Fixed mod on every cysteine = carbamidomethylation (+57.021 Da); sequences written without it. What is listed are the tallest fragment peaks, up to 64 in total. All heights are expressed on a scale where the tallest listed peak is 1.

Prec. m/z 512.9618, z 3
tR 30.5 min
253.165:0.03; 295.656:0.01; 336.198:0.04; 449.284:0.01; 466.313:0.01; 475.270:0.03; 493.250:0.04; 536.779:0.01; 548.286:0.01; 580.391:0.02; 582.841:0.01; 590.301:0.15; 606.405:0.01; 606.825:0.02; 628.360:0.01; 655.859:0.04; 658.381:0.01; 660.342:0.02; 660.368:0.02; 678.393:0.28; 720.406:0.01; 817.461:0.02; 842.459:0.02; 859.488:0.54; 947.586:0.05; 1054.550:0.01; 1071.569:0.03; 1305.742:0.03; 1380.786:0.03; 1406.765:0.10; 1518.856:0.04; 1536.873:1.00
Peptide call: LPVRPDLRPGGFGR - 90%
Molecular formula: C69H113N23O17
Monoisotopic mass: 1535.8685 Da
Cleavages seen: 6 of 13
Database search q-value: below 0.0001
Measured neutral mass: 1535.864 Da
Residues the ladder does not order: P2-R4, P5-D6, L7-R8, G10-F12, G13-R14
Ion assignments: 295.66 (y6^2+), 449.28 (b4-17), 466.31 (b4), 475.27 (y13^3+), 493.25 (y5), 590.30 (y6), 678.39 (b6), 842.46 (y8-17), 859.49 (y8), 947.59 (b8), 1054.55 (y10-17), 1071.57 (y10), 1305.74 (b12), 1406.77 (y13-17), 1536.87 (prec)

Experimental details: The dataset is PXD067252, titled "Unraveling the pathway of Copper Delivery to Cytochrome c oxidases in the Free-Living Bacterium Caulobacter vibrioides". The biological material was derived from Caulobacter vibrioides NA1000. Sample conditions: strain: NA1000; material: whole cells. Proteins were subjected to digestion with trypsin. The spectra were recorded on timsTOF Pro.